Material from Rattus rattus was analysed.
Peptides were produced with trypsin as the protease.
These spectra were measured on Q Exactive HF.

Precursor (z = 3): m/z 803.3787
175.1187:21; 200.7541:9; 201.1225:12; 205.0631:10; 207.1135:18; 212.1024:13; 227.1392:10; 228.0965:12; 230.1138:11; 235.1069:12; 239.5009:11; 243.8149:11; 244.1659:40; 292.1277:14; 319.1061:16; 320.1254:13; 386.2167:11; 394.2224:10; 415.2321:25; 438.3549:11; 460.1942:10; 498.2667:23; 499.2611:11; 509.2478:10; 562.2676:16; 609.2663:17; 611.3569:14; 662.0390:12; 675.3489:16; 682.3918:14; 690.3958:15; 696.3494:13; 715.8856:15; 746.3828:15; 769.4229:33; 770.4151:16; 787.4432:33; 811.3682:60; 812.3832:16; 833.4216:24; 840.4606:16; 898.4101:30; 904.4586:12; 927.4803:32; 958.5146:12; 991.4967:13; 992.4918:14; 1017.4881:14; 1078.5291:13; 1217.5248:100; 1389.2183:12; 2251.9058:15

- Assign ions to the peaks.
  244.1659,y2 +PK
415.2321,y4 +GN
562.2676,y5 +M[Oxidation]
675.3489,y6 +I
746.3828,y7 +A
833.4216,y8 +S
904.4586,y9 +A
991.4967,y10 +S
1078.5291,y11 +S
230.1138,b2 +TQ
386.2167,b3 +R
696.3494,b5 +YF
811.3682,b6 +D
898.4101,b7 +S
1217.5248,b10 +FGD
609.2663,b10++
227.1392,y2-NH3
498.2667,y5-CH4SO
611.3569,y6-CH4SO
682.3918,y7-CH4SO
769.4229,y8-CH4SO
840.4606,y9-CH4SO
212.1024,b2-H2O
201.1225,LS internal
205.0631,M[Oxidation]G internal
207.1135,SF-CO internal
235.1069,SF internal
292.1277,SFG internal
319.1061,M[Oxidation]GN internal
320.1254,FGD internal
992.4918,y10 13C

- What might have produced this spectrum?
  TQRYFDSFGDLSSASAIM[Oxidation]GNPK
Reliability: 0.99

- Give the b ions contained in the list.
  b2, b3, b5, b6, b7 and b10.

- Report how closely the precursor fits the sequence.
  The mass error is +1.2 ppm, as the calculated m/z is 803.3778.